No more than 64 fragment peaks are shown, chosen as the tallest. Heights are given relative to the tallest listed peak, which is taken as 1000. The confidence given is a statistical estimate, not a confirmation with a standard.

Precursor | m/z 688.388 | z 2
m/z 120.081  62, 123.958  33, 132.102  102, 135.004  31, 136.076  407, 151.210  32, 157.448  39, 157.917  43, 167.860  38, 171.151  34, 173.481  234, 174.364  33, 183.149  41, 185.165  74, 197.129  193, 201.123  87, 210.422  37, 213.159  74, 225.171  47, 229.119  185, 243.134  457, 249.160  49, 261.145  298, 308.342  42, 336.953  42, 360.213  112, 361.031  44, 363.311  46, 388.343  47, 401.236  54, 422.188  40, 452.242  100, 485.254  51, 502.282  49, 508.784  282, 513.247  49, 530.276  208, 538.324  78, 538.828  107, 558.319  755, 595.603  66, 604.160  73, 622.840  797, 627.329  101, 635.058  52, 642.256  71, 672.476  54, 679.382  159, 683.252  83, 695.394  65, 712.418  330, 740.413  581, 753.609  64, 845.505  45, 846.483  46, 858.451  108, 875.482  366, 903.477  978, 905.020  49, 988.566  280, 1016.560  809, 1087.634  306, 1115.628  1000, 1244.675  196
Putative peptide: RLMEPIYLVEI (very strong)
Molecular formula: C64H106N14O17S
Explained intensity: 81%
Protein: Elongation factor 2 (EEF2, P13639)
Location: 739-749
Species: Homo sapiens
Stretches of unproven order: R1-M3
Fragment matches: 132.102 y1, 261.145 y2, 360.213 y3, 401.236 b3, 530.276 b4, 627.329 b5, 740.413 b6, 903.477 b7, 452.242 b7^2, 1016.560 b8, 508.784 b8^2, 1115.628 b9, 558.319 b9^2, 1244.675 b10, 622.840 b10^2, 243.134 y2-H2O, 513.247 b4-NH3, 502.282 a4, 712.418 a6, 875.482 a7, 988.566 a8, 1087.634 a9, 679.382 p-H2O^2, 185.165 int LV-CO, 201.123 int VE-CO, 213.159 int LV, 229.119 int VE, 136.076 imm(Y)

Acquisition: Sample from Homo sapiens. Sample conditions: run type: fraction series; strain: SK-N-MC expressing HLA-A*02:01; material: cells; health: Ewing sarcoma; treatment: interferon gamma; dose: 100 IU/mL; time: 24 h; extract: HLA class I peptides (bb7.2 immunoprecipitation); fraction: 2. Note that the peptides were measured with no protease digestion. Run on Orbitrap Fusion, fragmented with HCD.